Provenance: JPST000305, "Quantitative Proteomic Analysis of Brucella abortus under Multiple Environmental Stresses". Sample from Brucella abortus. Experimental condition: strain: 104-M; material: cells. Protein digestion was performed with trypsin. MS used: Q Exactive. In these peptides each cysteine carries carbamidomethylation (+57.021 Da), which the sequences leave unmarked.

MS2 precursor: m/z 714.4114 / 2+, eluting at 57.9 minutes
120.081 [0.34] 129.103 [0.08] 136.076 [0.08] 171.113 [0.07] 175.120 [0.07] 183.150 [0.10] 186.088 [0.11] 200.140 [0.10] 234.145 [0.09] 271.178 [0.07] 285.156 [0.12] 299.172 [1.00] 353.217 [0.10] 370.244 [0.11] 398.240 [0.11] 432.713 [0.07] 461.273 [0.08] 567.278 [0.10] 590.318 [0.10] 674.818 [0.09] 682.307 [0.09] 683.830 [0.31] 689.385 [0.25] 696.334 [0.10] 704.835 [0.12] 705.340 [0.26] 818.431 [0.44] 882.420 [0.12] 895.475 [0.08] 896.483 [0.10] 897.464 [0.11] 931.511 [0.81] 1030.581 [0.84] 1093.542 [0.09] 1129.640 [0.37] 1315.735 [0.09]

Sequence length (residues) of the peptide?
Number of residues: 13.

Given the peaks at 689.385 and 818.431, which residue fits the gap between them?
Measured gap 129.046 versus residue mass 129.043: a match to glutamate (E).

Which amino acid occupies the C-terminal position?
Lysine, symbol K.

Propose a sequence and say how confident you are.
LGQVVIEVENLSK
Confidence: high, 99%

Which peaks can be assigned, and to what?
129.103 y1-H2O+
171.113 b2+
186.088 internal GQ
234.145 y2+
271.178 a3+
285.156 internal GQV
299.172 b3+
370.244 a4+
398.240 b4+
461.273 y4+
590.318 y5+
689.385 y6+
818.431 y7+
931.511 y8+
1030.581 y9+
1129.640 y10+

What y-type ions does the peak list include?
y2, y4, y5, y6, y7, y8, y9 and y10.

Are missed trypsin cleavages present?
Missed sites: 0.

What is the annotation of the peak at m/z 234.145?
Peak m/z 234.145 -> y2+: the last 2 residues (SK), charge 1+.

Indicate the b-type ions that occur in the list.
b2, b3 and b4.